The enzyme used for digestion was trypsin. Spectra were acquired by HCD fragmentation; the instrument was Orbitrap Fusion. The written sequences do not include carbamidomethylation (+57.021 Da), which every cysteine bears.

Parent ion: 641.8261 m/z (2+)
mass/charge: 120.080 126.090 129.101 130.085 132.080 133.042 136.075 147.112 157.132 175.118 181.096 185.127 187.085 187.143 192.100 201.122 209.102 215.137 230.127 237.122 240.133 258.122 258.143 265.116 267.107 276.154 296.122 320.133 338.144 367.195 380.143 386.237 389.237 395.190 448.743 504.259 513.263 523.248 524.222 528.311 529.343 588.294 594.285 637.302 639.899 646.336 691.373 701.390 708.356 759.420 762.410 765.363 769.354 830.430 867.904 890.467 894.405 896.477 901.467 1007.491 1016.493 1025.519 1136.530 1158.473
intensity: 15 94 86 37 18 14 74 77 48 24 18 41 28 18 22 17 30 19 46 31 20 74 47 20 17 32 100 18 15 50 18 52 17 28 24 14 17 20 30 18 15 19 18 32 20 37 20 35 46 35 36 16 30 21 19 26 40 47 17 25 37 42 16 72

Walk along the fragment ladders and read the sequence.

Precursor m/z = 641.8261, charge = 2+, neutral mass = 1281.638 Da.

Reading from the C-terminal end, the y series starts at water plus a proton (19.018):
y1 147.112: +128.094 = K
y2 276.154: +129.042 = E
y3 389.237: +113.083 = L/I
y5 646.336: +257.099 = a gap consistent with A + W, or C(+57.02) + P, or E + Q
y6 759.420: +113.084 = L/I
y7 896.477: +137.057 = H
y8 1025.519: +129.042 = E
Mass difference, last y ion to MH+: 257.13 = a gap consistent with A + W, or E + K

b ladder, starting at 1.007 for a proton, read from the N-terminus:
b2 258.122: +257.115 = a gap consistent with A + W, or E + Q
b4 524.222: +266.100 = a gap consistent with E + H
b5 637.302: +113.080 = L/I
b6 765.363: +128.061 = Q
b7 894.405: +129.042 = E
b8 1007.491: +113.086 = L/I
b9 1136.530: +129.039 = E
Last b ion to MH+ minus water: 128.10 = K

So far the sequence reads <257.115>EHLQELEK, with masses in place of the unread parts. Any L could be I.

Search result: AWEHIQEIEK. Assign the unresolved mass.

AW weighs 257.116, for the gap of 257.115.
The peptide's calculated mass is 1281.635 Da.

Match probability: 99%
Annotated peaks:
129.101,y1-H2O
147.112,y1
258.122,b2
258.143,y2-H2O
896.477,y7
230.127,a2
1025.519,y8
894.405,b7
646.336,y5
130.085,y1-NH3
759.420,y6
637.302,b5
276.154,y2
524.222,b4
1007.491,b8
448.743,y7++
513.263,y8++
389.237,y3
765.363,b6
1136.530,b9
504.259,y8-H2O++